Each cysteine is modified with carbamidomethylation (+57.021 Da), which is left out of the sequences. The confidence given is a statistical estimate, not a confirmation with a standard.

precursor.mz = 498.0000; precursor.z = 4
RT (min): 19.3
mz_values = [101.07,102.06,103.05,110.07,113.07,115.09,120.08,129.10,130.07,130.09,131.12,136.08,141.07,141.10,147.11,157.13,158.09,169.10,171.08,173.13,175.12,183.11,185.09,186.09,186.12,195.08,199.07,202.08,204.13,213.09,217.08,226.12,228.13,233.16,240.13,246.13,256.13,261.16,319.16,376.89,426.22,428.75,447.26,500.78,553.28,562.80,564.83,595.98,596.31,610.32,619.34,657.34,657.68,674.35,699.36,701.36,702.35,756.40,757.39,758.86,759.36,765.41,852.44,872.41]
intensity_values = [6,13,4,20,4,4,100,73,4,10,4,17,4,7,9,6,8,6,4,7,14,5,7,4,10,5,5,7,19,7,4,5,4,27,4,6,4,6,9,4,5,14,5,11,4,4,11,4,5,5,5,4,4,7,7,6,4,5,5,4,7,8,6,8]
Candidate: FLNPDGSEKKDFYKDGK as its M+1 isotope
ID confidence: probable, 90%
Modifications: none; Theoretical neutral mass: 1986.9687 Da; Intensity explained: 54%; Backbone bonds with an ion: 10 of 16; Protein's organism: Homo sapiens; Neutral mass: 1987.971 Da (M+1 peak)
Ions assigned:
y1	147.11
y2	204.13
y3	319.16
y4	447.26
y5	610.32
y6	757.39
y7	872.41
y12^2+	701.36
y13^2+	758.86
b2	261.16
y1-H2O	129.10
y1-NH3	130.09
y2-H2O	186.12
a2	233.16
imm. E	102.06
imm. F	120.08
imm. Y	136.08
y13^2+ 13C	759.36

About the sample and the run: Organism(s): Homo sapiens. Experimental condition: material: primary fibroblasts; treatment: untreated control; extract: cytoplasmic fraction; method: LC-MS/MS data-dependent, Q Exactive, label-free. The digestion used trypsin. Fragmented by HCD.